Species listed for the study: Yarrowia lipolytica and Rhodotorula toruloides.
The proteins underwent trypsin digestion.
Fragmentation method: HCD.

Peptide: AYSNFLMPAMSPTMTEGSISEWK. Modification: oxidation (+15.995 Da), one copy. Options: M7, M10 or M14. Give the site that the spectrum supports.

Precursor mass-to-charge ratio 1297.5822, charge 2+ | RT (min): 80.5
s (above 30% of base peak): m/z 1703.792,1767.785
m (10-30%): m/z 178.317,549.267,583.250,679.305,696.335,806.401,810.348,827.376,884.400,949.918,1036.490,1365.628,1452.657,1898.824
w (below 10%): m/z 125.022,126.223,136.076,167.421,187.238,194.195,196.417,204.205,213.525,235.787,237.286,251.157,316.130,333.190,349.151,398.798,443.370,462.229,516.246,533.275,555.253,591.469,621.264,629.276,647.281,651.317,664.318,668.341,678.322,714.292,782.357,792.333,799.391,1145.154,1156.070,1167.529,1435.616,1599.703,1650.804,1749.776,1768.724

AYSNFLMPAM[Oxidation]SPTMTEGSISEWK, modified at M10. On the basis of b7+ at 827.376, y16++ at 884.400 and y16+ at 1767.785, the site that fits is M10, not M7. A modification at M10 accounts for y10+ at 1167.529, y12+ at 1365.628 and y13+ at 1452.657, whereas one at M14 does not.

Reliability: 0.98
Peak assignments: {"333.190": "y2+", "462.229": "y3+", "549.267": "y4+", "806.401": "y7+", "1036.490": "y9+", "1167.529": "y10+", "1365.628": "y12+", "1452.657": "y13+", "1599.703": "y14+", "1767.785": "y16+", "884.400": "y16++", "1898.824": "y17+", "949.918": "y17++", "583.250": "b5+", "696.335": "b6+", "827.376": "b7+", "1703.792": "y16-CH4SO+", "1749.776": "y16-H2O+", "678.322": "b6-H2O+", "679.305": "b6-NH3+", "810.348": "b7-NH3+", "555.253": "a5+", "668.341": "a6+", "316.130": "internal-EW", "349.151": "internal-SNF", "516.246": "internal-ISEW", "136.076": "imm(Y)"}